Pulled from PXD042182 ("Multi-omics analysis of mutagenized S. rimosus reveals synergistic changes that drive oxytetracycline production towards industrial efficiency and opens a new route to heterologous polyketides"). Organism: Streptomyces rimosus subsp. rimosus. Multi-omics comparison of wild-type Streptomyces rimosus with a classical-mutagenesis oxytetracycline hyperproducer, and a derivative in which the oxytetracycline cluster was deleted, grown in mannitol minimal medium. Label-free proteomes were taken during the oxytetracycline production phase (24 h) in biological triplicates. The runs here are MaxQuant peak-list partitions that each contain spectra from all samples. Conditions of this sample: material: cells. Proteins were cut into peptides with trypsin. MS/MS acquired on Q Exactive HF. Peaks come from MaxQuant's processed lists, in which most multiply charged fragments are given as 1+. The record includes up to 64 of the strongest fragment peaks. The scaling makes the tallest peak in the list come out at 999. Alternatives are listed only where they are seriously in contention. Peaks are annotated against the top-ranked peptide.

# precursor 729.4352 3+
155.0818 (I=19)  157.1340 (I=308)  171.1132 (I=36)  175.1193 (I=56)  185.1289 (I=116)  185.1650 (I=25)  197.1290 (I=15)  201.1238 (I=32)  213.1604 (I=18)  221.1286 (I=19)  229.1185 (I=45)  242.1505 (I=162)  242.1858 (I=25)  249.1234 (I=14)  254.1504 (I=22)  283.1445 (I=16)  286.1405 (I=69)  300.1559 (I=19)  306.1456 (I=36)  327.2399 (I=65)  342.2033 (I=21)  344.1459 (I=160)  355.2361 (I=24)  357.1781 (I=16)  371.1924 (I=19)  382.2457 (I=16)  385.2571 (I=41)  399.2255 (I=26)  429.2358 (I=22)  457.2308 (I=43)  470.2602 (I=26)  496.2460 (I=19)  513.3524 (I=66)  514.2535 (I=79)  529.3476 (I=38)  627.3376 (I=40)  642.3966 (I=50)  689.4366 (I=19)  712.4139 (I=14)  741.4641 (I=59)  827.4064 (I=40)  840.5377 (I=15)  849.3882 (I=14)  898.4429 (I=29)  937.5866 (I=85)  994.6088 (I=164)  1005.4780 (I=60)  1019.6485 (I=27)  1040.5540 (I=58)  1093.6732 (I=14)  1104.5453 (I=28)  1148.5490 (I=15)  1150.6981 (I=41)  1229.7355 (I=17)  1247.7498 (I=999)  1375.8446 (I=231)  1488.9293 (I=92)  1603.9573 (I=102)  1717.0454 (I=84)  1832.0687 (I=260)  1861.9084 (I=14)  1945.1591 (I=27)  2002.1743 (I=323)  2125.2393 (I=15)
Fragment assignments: 175.1193 [y1], 385.2571 [y3], 513.3524 [y4], 642.3966 [y5], 741.4641 [y6], 840.5377 [y7], 937.5866 [y8], 994.6088 [y9], 1093.6732 [y10], 1150.6981 [y11], 1247.7498 [y12], 1375.8446 [y13], 1488.9293 [y14], 1603.9573 [y15], 1717.0454 [y16], 1832.0687 [y17], 1945.1591 [y18], 2002.1743 [y19], 185.1289 [b2], 242.1505 [b3], 355.2361 [b4], 470.2602 [b5], 1229.7355 [y12-H2O], 157.1340 [a2], 327.2399 [a4], 155.0818 [int(PG)], 171.1132 [int(IG)], 197.1290 [int(PV)], 201.1238 [int(ID-CO)], 229.1185 [int(ID)], 242.1858 [int(IK)], 254.1504 [int(PGV)], 286.1405 [int(GID)], 342.2033 [int(IDL)], 344.1459 [int(DLD)], 382.2457 [int(KPGV)], 399.2255 [int(IGID)], 457.2308 [int(IDLD)]
Best candidate: AIGIDLDIKPGVGPVVEKPIR [99%]
Bonds covered: 18 of 20; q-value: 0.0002; Protein: Uroporphyrinogen decarboxylase (hemE, A0ABY3Z152); Protein positions: 94-114; Species: Streptomyces rimosus; Neutral mass: 2185.284 Da